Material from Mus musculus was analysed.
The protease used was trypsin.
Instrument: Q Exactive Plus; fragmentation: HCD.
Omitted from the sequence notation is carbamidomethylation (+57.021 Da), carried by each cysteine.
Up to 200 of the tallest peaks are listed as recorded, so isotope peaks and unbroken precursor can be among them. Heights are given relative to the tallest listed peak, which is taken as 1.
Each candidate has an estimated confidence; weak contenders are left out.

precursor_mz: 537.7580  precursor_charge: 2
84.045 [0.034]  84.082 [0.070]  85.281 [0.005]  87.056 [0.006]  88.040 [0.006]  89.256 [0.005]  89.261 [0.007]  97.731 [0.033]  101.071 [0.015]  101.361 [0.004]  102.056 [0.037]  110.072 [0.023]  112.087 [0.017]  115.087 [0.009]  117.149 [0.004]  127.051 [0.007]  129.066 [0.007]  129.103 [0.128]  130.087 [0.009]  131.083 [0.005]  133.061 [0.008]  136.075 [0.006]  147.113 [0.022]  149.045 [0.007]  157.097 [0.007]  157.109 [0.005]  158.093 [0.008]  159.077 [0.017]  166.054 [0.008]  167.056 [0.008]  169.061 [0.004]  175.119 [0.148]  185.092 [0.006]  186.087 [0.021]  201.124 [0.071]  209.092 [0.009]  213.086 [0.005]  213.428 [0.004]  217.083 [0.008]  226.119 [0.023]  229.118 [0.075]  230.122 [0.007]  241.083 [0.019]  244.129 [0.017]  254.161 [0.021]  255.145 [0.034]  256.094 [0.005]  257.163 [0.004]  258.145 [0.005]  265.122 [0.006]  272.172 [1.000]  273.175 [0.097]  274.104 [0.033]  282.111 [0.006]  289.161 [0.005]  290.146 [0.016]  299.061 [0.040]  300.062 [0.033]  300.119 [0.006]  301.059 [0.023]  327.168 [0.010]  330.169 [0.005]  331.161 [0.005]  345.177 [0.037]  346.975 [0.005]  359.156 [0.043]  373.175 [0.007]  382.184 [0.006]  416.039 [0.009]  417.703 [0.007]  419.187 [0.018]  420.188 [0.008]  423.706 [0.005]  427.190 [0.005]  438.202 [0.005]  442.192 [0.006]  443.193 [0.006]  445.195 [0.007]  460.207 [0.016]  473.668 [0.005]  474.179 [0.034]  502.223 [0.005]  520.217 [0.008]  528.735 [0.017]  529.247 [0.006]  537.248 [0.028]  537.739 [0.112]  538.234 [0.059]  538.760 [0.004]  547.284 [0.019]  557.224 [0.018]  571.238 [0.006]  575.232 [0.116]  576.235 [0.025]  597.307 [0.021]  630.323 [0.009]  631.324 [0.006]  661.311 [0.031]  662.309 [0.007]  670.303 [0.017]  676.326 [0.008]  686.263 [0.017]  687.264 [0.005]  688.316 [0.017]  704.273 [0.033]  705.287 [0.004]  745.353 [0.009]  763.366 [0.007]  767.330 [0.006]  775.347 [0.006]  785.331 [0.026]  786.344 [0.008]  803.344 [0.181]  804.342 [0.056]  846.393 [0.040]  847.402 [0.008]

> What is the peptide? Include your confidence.
VETDKDDPR
Conf.: 99%

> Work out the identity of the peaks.
mz,ion
175.119,y1
272.172,y2
502.223,y4
630.323,y5
745.353,y6
373.175,y6(2+)
846.393,y7
423.706,y7(2+)
229.118,b2
330.169,b3
445.195,b4
688.316,b6
803.344,b7
157.109,y1-18
158.093,y1-17
254.161,y2-18
255.145,y2-17
670.303,b6-18
785.331,b7-18
442.192,b8-17(2+)
201.124,a2
775.347,a7
529.247,p-17(2+)
185.092,internal DP-28
213.086,internal DP
217.083,internal TD
244.129,internal DK
327.168,internal TDK-18
345.177,internal TDK
359.156,internal DKD
460.207,internal TDKD
84.045,imm E-18
84.082,imm K-17
88.040,imm D
102.056,imm E
112.087,imm R-17
230.122,b2+i
273.175,y2+i
631.324,y5+i
804.342,b7+i
847.402,y7+i

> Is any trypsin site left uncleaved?
The enzyme failed to cut after K5, giving a count of 1.

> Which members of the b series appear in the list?
b2, b3, b4, b6 and b7.

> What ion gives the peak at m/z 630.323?
m/z 630.323, ion y5, the last 5 residues (KDDPR), charge 1+.

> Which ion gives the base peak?
At m/z 272.172 the ion is y2, which denotes the last 2 residues (PR), charge 1+.